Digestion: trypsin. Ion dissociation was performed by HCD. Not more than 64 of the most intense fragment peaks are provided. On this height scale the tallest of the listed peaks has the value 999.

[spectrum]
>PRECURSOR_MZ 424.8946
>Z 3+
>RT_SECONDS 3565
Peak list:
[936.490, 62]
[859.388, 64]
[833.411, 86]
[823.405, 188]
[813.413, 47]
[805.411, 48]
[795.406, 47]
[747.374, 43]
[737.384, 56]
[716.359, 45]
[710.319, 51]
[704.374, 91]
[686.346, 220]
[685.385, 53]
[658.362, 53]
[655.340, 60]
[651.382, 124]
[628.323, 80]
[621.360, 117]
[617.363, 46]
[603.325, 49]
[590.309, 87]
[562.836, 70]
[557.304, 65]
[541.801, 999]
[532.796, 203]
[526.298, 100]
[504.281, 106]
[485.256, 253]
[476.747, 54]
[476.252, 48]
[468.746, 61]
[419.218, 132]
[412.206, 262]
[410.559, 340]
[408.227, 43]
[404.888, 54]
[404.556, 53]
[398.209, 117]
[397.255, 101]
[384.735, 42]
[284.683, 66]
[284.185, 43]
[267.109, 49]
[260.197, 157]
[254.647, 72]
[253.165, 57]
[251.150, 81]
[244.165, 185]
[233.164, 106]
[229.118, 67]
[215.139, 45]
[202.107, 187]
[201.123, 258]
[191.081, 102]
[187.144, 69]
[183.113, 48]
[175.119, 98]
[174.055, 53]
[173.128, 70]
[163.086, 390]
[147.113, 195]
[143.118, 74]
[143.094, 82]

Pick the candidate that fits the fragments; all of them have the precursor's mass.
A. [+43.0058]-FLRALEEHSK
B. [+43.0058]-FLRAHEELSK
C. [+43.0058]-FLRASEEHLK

Result: C, [+43.0058]-FLRASEEHLK.

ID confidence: 99%
What each peak is: y_1+ +K 147.113 | y_2+ +L 260.197 | y_3+ +H 397.255 | y_4+ +E 526.298 | y_5+ +E 655.340 | y_7+ +AS 813.413 | y_8++ +R 485.256 | y_9++ +L 541.801 | b_1+ +[+43.0058]-F 191.081 | b_6+ 747.374 | y_4-H2O++ 254.647 | y_7-H2O+ 795.406 | y_8-H2O++ 476.252 | y_8-NH3++ 476.747 | y_9-H2O++ 532.796 | b_7-NH3+ 859.388 | a_1+ 163.086 | precursor-NH3+++ 419.218 | int HL 251.150 | int EH 267.109